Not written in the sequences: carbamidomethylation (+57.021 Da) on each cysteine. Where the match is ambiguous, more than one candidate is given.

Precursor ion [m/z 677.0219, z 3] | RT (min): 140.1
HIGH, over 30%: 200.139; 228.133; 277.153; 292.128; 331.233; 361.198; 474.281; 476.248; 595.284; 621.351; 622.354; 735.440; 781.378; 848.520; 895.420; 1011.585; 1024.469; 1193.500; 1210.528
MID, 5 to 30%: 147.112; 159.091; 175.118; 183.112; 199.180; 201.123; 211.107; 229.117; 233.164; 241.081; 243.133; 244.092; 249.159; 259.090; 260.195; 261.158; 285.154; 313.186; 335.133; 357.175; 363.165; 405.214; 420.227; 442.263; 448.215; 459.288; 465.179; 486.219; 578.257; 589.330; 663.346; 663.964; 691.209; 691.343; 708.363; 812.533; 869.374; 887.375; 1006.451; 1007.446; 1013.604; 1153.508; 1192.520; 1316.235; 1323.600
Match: NLEESTGSSLYLLYQAIK (prob. 0.99)
Modified residues: none | Error: +1.1 ppm | Intensity explained: 43% | Precursor neutral mass: 2028.044 Da | Order not fixed by the main ion series: N1-L2, S5-L10
Fragment ions:
y1 147.112
a2 200.139
b2-NH3 211.107
b2 228.133
y2 260.195
internal QAI 313.186
y3 331.233
b3 357.175
internal YQA 363.165
internal LYQ 405.214
y4-NH3 442.263
y4 459.288
internal LYQA 476.248
b4 486.219
y5 622.354
y6 735.440
y7 848.520
b9-H2O 887.375
y8 1011.585
Probable second peptide in the scan: IFYGNLLGEENCFLWR [z=3] - y1 175.118, b2 261.158, y2 361.198, y3 474.281, b5 595.284, y4 621.351, y5 781.378, y6 895.420, y7 1024.469, y8 1153.508, y9 1210.528

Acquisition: Sample source (organism): Mytilus edulis. Sample details: material: digestive gland mitochondria; extract: phosphoprotein enrichment; treatment: normoxic control. Proteins were cut into peptides with trypsin. Instrument of acquisition: Q Exactive.